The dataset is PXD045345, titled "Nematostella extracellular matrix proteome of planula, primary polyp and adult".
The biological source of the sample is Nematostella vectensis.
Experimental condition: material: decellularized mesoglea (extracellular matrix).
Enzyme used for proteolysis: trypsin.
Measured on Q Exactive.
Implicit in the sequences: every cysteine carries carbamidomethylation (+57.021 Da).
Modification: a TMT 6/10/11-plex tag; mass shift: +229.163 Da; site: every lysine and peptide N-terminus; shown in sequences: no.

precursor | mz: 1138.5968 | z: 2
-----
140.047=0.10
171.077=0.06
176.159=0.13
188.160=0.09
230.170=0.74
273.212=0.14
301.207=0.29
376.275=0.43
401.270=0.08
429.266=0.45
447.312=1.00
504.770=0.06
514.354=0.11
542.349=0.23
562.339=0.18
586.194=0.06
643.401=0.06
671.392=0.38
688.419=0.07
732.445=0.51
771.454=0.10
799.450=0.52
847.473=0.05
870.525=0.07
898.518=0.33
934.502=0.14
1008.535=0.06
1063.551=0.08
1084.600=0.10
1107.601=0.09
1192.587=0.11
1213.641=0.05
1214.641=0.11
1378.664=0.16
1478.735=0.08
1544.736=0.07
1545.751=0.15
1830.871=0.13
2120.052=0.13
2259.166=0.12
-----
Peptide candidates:
- AQLEQVWEESDGLDAK, probability 99%
Monoisotopic mass: 2275.1738 Da | Precursor mass error: +2.3 ppm | Explained intensity: 82% | Cleavages seen: 14 of 15 | Protein: EF-hand domain-containing protein (NEMVEDRAFT_v1g98857, A7RZI2) | Protein positions: 214-229 | Observed mass: 2275.179 Da
Peak labels: 447.312 (y2), 230.170 (cleaved tag), 799.450 (b5), 732.445 (y5), 429.266 (b2), 376.275 (y1), 671.392 (b4), 898.518 (b6), 301.207 (b1), 542.349 (b3), 562.339 (y3), 1378.664 (y10), 934.502 (y7), 273.212 (a1), 514.354 (a3), 1192.587 (y9), 1084.600 (b7), 771.454 (a5), 1063.551 (y8), 401.270 (a2), 1544.736 (b11), 870.525 (a6), 643.401 (a4), 847.473 (y6), 1213.641 (b8)